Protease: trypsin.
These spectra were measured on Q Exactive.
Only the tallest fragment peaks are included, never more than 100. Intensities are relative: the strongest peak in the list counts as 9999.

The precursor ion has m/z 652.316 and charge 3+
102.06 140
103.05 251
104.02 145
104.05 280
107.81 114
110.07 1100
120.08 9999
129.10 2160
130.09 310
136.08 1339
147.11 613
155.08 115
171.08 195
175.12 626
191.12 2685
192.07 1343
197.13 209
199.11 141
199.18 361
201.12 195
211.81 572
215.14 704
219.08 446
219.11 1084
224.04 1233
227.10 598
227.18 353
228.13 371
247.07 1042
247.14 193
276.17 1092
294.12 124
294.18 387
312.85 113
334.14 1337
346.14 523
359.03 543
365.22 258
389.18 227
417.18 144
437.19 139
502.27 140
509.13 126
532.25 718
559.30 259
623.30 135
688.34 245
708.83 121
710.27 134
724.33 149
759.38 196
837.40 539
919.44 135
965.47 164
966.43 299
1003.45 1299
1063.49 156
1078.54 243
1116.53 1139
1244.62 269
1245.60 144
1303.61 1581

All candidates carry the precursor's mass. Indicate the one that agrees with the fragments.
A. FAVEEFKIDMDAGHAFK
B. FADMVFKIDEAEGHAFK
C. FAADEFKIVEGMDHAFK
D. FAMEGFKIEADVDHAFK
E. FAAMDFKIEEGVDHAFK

Option B. How many b and y ions does each candidate match? 6 for A, 12 for B, 5 for C, 5 for D and 5 for E.

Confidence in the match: near certain, 99%
Assigned peaks:
y1 147.11
y2 294.18
y3 365.22
y4 502.27
y5 559.30
y6 688.34
y7 759.38
y9 1003.45
y10 1116.53
y11 1244.62
b2 219.11
b3 334.14
y1-H2O 129.10
y1-NH3 130.09
y2-H2O 276.17
a2 191.12
internal-DM-CO 219.08
internal-DM 247.07
internal-VF 247.14
internal-DMV 346.14
internal-ADMV 417.18
imm(E) 102.06
imm(M) 104.05
imm(H) 110.07
imm(F) 120.08